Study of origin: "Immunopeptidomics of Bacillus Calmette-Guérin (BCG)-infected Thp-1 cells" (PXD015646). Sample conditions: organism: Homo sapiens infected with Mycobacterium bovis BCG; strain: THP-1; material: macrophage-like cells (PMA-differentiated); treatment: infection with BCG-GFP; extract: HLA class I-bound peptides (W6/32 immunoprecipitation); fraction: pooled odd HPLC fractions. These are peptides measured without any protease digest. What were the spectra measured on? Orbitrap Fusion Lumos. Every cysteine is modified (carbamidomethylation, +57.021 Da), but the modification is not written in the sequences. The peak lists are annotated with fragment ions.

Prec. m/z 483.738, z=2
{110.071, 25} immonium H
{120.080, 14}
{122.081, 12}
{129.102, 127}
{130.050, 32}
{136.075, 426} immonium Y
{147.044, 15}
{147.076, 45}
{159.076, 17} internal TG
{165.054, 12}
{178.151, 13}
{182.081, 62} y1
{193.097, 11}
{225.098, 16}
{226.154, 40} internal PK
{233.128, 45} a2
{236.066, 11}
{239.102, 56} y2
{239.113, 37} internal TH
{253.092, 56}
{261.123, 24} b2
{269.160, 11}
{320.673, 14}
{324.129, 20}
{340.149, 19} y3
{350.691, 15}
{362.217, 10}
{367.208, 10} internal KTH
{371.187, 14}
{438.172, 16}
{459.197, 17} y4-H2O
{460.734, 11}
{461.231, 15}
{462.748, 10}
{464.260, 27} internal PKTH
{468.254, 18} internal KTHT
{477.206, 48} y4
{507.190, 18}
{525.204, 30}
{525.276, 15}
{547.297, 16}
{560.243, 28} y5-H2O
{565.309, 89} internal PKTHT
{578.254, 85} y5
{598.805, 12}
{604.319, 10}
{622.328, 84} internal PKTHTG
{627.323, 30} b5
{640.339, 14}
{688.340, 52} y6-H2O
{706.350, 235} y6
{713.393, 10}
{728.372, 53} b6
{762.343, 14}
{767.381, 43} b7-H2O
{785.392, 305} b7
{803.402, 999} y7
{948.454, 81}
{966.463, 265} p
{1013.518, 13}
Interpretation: YPKTHTGY
Confidence: very high
Mods: none
Theoretical neutral mass: 965.4607 Da
Cleavages seen: 7 of 7
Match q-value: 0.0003
Protein match: Zinc finger protein 473 (ZNF473, Q8WTR7)
Residues: 255-262